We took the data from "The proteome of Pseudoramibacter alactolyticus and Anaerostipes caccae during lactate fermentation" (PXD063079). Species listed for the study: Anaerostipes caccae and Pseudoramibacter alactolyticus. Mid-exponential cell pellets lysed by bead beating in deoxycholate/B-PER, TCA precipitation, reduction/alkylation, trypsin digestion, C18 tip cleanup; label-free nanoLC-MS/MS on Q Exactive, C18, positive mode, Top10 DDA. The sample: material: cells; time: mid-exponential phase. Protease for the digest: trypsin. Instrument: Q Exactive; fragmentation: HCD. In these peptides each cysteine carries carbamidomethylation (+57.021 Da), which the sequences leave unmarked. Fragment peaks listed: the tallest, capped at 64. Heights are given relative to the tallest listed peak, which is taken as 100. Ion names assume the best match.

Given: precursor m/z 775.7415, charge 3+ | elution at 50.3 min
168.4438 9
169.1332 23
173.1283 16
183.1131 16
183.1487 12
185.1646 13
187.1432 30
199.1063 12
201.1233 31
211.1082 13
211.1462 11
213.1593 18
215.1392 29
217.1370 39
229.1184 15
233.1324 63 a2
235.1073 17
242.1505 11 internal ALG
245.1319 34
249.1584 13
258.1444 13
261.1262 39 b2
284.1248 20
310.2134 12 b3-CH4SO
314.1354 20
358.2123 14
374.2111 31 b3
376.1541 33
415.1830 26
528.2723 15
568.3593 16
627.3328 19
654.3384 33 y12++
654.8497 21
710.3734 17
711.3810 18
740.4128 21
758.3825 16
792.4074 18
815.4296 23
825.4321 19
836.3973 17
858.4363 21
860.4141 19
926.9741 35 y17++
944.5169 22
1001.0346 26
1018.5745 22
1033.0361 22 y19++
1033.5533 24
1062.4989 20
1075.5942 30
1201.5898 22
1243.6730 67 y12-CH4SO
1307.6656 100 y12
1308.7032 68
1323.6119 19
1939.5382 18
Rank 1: M[Oxidation]ILVTTETIPGKDFEALGM[Oxidation]VK (0.15); else M[Oxidation]ILVTTETIP[Oxidation]GKDFEALGMVK (0.15)
The site of the modification is ambiguous.